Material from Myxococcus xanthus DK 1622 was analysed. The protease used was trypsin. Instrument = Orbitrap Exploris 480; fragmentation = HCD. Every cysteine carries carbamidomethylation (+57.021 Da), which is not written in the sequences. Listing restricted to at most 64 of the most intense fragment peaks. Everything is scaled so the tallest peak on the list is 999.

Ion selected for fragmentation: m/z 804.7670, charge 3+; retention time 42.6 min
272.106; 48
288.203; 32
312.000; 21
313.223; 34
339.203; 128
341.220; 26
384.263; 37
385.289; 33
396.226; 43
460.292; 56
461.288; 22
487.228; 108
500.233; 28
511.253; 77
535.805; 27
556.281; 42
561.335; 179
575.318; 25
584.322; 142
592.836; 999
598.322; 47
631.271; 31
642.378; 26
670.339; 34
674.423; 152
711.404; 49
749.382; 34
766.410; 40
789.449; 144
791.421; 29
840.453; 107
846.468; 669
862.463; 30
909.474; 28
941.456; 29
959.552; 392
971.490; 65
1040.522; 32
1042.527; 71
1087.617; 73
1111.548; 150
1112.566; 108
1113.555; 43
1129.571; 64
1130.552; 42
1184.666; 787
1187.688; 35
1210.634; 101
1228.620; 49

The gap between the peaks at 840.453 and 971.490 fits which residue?
The two peaks differ by 131.037; this matches methionine (M), residue mass 131.040.

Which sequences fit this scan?
GIGLADALEMASVPQLGDITTAIR - 99%

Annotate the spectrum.
288.203 [y(2)]; 460.292 [y(4)]; 561.335 [y(5)]; 674.423 [y(6)]; 789.449 [y(7)]; 846.468 [y(8)]; 959.552 [y(9)]; 1087.617 [y(10)]; 1184.666 [y(11)]; 592.836 [y(11)^2+]; 642.378 [y(12)^2+]; 341.220 [b(4)]; 598.322 [b(7)]; 711.404 [b(8)]; 840.453 [b(9)]; 971.490 [b(10)]; 1042.527 [b(11)]; 1129.571 [b(12)]; 1228.620 [b(13)]; 535.805 [y(10)-NH3^2+]; 584.322 [y(11)-NH3^2+]; 1111.548 [b(12)-H2O]; 1210.634 [b(13)-H2O]; 313.223 [a(4)]; 339.203 [PQL internal]; 396.226 [PQLG internal]; 511.253 [PQLGD internal]

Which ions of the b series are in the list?
b4, b7, b8, b9, b10, b11, b12 and b13.

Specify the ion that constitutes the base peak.
The ion observed at m/z 592.836 is y(11)^2+. It represents the last 11 residues (PQLGDITTAIR), charge 2+.

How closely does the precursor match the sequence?
Using the theoretical m/z of 804.7649, one obtains an error of +2.6 ppm.

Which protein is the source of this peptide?
2-oxoisovalerate dehydrogenase complex, E1 component, beta subunit (MXAN_4565, Q1D3P0), residues 322 to 345.